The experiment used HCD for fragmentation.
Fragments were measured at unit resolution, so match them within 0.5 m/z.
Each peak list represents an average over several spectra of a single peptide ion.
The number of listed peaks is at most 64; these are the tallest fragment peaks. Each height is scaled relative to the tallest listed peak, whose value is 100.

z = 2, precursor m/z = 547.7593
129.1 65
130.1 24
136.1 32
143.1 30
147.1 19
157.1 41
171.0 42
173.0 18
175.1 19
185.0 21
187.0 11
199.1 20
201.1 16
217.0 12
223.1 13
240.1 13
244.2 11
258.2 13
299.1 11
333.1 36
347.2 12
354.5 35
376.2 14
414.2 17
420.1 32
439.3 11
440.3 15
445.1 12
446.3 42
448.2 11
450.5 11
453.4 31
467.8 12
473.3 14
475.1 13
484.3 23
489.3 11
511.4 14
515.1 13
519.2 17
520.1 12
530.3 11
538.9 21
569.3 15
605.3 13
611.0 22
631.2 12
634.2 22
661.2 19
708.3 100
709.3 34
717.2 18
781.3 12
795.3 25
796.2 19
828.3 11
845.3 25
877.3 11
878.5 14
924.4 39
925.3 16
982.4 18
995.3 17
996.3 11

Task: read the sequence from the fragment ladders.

In neutral form, the 2+ precursor at m/z 547.7593 has a mass of 1093.504 Da.

y ladder from the C-terminus, baseline water + proton = 19.018:
y1 175.1: +156.1 = R
y3 333.1: +158.0 = a gap that could be A + S, or G + T
y4 448.2: +115.1 = D
y5 611.0: +162.8 = Y
y6 708.3: +97.3 = P
y8 924.4: +216.1 = a gap that could be C + L/I, or D + T, or E + S
y9 995.3: +70.9 = A
How far from the last y ion to MH+? 99.2 = V

b series | from N-terminus | start H+ (1.007):
b2 171.0: +170.0 = a gap that could be A + V, or G + L/I
b3 258.2: +87.2 = S
b5 484.3: +226.1 = a gap that could be E + P, or L/I + L/I

Joining the ladders at b 258.2 and y 708.3: 129.0 = E

Result: VASEPYD[158.0]R, incomplete where a mass is shown.

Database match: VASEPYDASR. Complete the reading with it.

158.0 Da is AS, whose residues add up to 158.069.
Whole peptide: calculated 1093.504 Da, measured 1093.504.

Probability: 99%
Annotation:
imm(Y) 136.1
a2 143.1
y1-H2O 157.1
b2 171.0
y1 175.1
b3-H2O 240.1
y2-H2O 244.2
b3 258.2
y3 333.1
y6^2 354.5
y4 448.2
b5 484.3
precursor-H2O^2 538.9
y5 611.0
y6 708.3
y6 M+1 709.3
y8 924.4
y8 M+1 925.3
y9 995.3
y9 M+1 996.3